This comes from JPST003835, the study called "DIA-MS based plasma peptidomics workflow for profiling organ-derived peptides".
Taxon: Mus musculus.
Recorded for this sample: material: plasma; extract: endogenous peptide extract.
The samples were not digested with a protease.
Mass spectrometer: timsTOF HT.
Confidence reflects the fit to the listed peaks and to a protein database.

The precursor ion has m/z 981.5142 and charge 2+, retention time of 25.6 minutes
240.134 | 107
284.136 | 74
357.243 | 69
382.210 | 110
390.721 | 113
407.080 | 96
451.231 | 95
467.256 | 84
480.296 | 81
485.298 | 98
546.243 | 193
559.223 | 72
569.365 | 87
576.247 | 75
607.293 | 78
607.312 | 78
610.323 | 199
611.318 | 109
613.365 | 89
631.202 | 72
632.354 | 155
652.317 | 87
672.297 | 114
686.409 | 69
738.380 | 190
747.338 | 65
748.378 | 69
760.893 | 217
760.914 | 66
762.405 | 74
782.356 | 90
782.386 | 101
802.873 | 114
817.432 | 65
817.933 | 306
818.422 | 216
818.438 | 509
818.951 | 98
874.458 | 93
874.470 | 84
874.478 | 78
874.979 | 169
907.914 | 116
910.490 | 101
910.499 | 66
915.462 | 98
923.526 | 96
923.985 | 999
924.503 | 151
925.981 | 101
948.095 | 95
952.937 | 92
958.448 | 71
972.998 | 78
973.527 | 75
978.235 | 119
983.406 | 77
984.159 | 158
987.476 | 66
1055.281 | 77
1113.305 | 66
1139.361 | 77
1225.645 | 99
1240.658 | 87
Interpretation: VDLPGQQPVSEQAQQKLP 90%
Elemental formula: C85H140N24O29 | Mass error: -4.1 ppm | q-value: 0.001 | Source protein: Alpha-2-antiplasmin (Serpinf2, Q61247) | Observed mass: 1961.014 Da | Order taken from the database: V1-D2, P4-Q6, P8-A13, K16-L17
Peak identities:
- 357.243: y3
- 613.365: y5
- 817.933: y15^2
- 874.470: y16^2
- 610.323: b6
- 738.380: b7
- 923.985: b17^2
- 760.893: y14-NH3^2
- 817.432: b8-H2O
- 915.462: b17-NH3^2
- 972.998: precursor-NH3^2
- 818.438: y15^2 iso1
- 874.979: y16^2 iso1